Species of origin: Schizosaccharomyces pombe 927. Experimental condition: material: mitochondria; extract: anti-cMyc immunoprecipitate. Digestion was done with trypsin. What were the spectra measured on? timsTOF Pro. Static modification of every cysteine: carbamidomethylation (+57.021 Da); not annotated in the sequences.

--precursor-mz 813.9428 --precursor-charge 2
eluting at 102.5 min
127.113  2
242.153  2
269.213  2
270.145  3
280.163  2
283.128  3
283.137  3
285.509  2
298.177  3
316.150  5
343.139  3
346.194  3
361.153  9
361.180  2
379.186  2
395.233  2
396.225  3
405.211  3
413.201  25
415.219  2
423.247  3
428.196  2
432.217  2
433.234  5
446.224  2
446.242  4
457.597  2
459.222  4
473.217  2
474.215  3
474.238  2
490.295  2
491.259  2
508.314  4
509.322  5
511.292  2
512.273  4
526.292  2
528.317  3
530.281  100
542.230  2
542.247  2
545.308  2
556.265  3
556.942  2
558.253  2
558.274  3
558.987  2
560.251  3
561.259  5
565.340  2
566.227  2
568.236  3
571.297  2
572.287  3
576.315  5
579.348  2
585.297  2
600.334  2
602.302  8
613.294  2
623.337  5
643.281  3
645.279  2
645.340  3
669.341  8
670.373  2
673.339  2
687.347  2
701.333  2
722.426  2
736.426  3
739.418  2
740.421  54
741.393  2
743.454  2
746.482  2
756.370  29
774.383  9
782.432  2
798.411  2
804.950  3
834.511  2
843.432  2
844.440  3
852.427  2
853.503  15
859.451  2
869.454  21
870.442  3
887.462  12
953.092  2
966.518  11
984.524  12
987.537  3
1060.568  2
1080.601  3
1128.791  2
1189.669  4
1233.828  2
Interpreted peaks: 346.194 is y3, 433.234 is y4, 530.281 is y5, 740.421 is y7, 853.503 is y8, 361.153 is b3, 474.238 is b4, 602.302 is b5, 673.339 is b6, 774.383 is b7, 887.462 is b8, 984.524 is b9, 415.219 is y4-H2O, 512.273 is y5-H2O, 343.139 is b3-H2O, 756.370 is b7-H2O, 869.454 is b8-H2O, 870.442 is b8-NH3, 966.518 is b9-H2O, 446.242 is a4, 645.340 is a6, 804.950 is precursor-H2O++, 298.177 is int(LPS), 316.150 is int(SLD), 413.201 is int(PSLD), 473.217 is int(CLQA), 508.314 is int(PLPSL), 623.337 is int(PLPSLD)
Best match: LSCLQATIPLPSLDV
Probability: 0.99
Modified residues: only the fixed ones
Theoretical neutral mass: 1625.8698 Da
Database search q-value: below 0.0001
Protein: Beta-1,3-galactosyltransferase pvg3 (pvg3, Q9USX0)
Position in protein: 364-378
Neutral mass: 1625.871 Da
Stretches of unproven order: L1-C3, L13-V15